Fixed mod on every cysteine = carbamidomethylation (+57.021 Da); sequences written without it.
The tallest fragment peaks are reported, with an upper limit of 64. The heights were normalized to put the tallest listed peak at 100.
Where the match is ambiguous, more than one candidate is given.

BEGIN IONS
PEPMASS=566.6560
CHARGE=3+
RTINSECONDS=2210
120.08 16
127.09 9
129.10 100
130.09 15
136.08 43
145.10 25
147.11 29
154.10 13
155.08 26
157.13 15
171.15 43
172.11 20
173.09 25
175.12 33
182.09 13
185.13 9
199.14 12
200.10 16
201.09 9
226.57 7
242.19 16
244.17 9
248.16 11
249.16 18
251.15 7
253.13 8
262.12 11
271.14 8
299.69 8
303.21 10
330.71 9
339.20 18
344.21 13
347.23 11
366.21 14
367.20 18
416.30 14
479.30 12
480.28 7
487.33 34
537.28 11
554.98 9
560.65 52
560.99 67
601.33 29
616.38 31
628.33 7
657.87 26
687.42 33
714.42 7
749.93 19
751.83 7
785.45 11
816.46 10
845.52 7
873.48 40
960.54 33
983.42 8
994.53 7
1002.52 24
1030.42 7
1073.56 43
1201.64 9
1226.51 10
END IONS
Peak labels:
175.12 y1 +R
303.21 y2 +K
416.30 y3 +I
487.33 y4 +A
244.17 y4^2+
616.38 y5 +E
687.42 y6 +A
344.21 y6^2+
816.46 y7 +E
873.48 y8 +G
1002.52 y9 +E
1073.56 y10 +A
537.28 y10^2+
1201.64 y11 +K
601.33 y11^2+
657.87 y12^2+ +L
714.42 y13^2+ +I
749.93 y14^2+ +A
785.45 y15^2+ +A
200.10 b2 +QA
271.14 b3 +A
299.69 y5-H2O^2+
182.09 b2-H2O
253.13 b3-H2O
366.21 b4-H2O
367.20 b4-NH3
479.30 b5-H2O
480.28 b5-NH3
994.53 b10-NH3
172.11 a2
560.65 p-H2O^3+
560.99 p-NH3^3+
157.13 int AI-CO
173.09 int AE-CO
185.13 int AI
201.09 int AE
242.19 int LK
Match: QAAILKAEGEAEAIKR - near certain, 99%
Modifications: none
Chemical formula: C73H128N22O24
Theoretical neutral mass: 1696.9472 Da
Mass error: -0.6 ppm
Explained intensity: 59%
Cleavages seen: 15 of 15
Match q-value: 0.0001
Precursor neutral mass: 1696.946 Da

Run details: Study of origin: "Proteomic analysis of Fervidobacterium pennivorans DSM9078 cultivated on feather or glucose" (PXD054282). Biological source: Fervidobacterium pennivorans DSM 9078. Sample conditions: strain: DSM 9078; genome: CP003260. The protease used was trypsin. Note that the instrument was Orbitrap Exploris 480.